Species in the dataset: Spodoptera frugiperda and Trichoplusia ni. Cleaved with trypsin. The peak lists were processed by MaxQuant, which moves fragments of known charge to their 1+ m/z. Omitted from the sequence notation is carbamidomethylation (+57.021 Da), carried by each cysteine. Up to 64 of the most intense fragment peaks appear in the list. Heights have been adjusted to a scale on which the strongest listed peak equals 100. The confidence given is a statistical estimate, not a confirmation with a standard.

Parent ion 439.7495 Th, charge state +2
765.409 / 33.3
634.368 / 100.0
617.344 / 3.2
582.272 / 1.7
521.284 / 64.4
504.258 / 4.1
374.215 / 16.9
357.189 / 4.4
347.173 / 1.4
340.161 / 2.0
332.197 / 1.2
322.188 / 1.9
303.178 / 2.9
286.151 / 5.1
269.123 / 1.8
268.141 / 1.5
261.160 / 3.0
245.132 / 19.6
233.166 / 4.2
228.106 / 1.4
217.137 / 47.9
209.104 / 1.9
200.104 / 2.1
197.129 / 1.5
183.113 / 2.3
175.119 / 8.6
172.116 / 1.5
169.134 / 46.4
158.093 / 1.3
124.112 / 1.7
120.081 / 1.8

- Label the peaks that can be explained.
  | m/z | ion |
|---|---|
| 175.119 | y(1)+ |
| 303.178 | y(2)+ |
| 374.215 | y(3)+ |
| 521.284 | y(4)+ |
| 634.368 | y(5)+ |
| 765.409 | y(6)+ |
| 245.132 | b(2)+ |
| 158.093 | y(1)-NH3+ |
| 286.151 | y(2)-NH3+ |
| 357.189 | y(3)-NH3+ |
| 504.258 | y(4)-NH3+ |
| 617.344 | y(5)-NH3+ |
| 217.137 | a(2)+ |
| 200.104 | int. AQ |
| 233.166 | int. IF-CO |
| 261.160 | int. IF |
| 332.197 | int. IFA |
| 347.173 | int. FAQ |
| 120.081 | imm(F) |

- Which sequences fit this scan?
  LMIFAQR
Confidence in the match: very high
Not ruled out: none

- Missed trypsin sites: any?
  No.

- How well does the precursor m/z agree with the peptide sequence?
  Since the calculated m/z is 439.7495, the error works out to +0.1 ppm.

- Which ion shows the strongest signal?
  m/z 634.368 is y(5)+: the last 5 residues (IFAQR), charge 1+.